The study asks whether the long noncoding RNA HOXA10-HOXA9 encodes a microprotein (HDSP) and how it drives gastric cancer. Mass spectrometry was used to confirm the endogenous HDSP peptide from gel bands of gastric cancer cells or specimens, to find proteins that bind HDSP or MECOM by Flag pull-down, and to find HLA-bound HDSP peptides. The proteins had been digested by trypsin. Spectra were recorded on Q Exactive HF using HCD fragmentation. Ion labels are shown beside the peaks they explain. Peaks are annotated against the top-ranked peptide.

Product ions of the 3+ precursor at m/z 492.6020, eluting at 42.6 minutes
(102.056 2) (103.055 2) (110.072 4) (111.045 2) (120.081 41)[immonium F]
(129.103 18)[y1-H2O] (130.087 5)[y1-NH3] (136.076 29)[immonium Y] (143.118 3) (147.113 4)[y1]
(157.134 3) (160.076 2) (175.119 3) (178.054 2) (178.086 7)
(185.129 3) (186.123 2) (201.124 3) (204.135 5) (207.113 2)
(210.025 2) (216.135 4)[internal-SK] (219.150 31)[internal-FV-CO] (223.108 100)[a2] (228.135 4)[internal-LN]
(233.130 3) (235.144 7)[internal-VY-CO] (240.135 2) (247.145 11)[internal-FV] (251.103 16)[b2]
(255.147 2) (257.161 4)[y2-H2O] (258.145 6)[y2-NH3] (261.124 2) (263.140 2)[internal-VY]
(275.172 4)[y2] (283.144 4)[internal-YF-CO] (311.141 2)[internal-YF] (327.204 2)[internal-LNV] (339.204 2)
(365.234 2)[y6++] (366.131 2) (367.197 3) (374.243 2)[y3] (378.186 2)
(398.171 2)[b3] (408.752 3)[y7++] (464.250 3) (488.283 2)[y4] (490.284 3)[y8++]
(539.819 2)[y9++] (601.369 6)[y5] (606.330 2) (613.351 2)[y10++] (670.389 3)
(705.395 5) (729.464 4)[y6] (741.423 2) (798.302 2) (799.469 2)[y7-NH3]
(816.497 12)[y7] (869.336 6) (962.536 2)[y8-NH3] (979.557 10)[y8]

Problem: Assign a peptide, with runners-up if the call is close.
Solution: SYFVYSKLNVQK (confidence 99%)

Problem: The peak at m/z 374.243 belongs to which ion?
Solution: Ion: y3. m/z: 374.243. Corresponds to the last 3 residues (VQK), charge 1+.

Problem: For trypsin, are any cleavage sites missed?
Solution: Yes: after K7 (1 in all).

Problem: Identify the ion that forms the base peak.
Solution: Peak at m/z 223.108, assigned a2: the first 2 residues (SY), charge 1+, minus CO.

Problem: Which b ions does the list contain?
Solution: b2 and b3.